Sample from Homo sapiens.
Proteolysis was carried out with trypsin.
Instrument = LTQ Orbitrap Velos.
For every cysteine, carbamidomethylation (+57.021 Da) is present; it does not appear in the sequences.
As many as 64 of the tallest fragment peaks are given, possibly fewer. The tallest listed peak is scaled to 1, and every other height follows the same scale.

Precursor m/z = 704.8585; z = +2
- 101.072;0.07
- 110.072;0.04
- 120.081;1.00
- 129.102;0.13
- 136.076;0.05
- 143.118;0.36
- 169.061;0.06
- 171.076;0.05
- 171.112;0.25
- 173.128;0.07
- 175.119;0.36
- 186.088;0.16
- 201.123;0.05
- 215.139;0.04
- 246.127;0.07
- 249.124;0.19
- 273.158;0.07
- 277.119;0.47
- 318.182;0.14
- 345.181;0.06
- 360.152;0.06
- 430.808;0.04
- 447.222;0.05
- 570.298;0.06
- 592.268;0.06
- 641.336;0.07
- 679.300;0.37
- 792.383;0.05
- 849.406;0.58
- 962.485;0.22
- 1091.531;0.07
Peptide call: GIFELGISSQSDR
Match confidence: 0.99
Chemical formula: C60H97N17O22
Bond coverage: 8 of 12
Protein match: Complement component C8 beta chain (C8B, P07358)
Organism: Homo sapiens
Termini: one end was not made by the enzyme
Annotated peaks:
101.072,immonium Q
120.081,immonium F
143.118,a2+
171.112,b2+
173.128,internal-IS-CO
175.119,y1+
201.123,internal-IS
249.124,internal-FE-CO
277.119,internal-FE
318.182,b3+
360.152,y3-NH3+
447.222,b4+
592.268,y5+
679.300,y6+
792.383,y7+
849.406,y8+
962.485,y9+
1091.531,y10+